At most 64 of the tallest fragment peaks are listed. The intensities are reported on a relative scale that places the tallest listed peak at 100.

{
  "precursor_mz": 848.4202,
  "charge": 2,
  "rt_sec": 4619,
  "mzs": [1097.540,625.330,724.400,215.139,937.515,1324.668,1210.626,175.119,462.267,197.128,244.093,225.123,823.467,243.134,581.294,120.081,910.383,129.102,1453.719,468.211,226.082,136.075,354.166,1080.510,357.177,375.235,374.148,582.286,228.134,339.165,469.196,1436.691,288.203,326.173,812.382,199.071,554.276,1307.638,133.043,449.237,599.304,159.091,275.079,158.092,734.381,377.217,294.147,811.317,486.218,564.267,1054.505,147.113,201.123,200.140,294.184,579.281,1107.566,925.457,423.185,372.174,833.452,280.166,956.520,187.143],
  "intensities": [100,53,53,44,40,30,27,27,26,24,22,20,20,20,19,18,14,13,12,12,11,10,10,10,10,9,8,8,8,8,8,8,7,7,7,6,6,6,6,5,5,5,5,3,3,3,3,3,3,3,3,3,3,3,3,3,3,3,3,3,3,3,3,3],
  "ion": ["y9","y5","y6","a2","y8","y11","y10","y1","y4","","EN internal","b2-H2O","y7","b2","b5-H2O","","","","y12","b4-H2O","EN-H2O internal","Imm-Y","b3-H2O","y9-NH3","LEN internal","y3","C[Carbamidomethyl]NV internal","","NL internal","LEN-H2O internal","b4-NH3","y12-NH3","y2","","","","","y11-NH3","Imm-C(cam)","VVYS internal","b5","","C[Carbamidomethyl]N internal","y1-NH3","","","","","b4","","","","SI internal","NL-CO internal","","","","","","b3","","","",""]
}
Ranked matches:
1. ELENLC[Carbamidomethyl]NVVYSSIR, very strong, 99%
Modifications: carbamidomethylation on C6 | Molecular formula: C72H118N20O25S | Theoretical neutral mass: 1694.8298 Da | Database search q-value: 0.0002 | Taxon: Dreissena polymorpha | Order not shown by the fragments: E1-L2

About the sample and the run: In terms of species, the sample is from Dreissena polymorpha. Digestion enzyme: trypsin. The mass spectrometer used for acquisition was Q Exactive HF.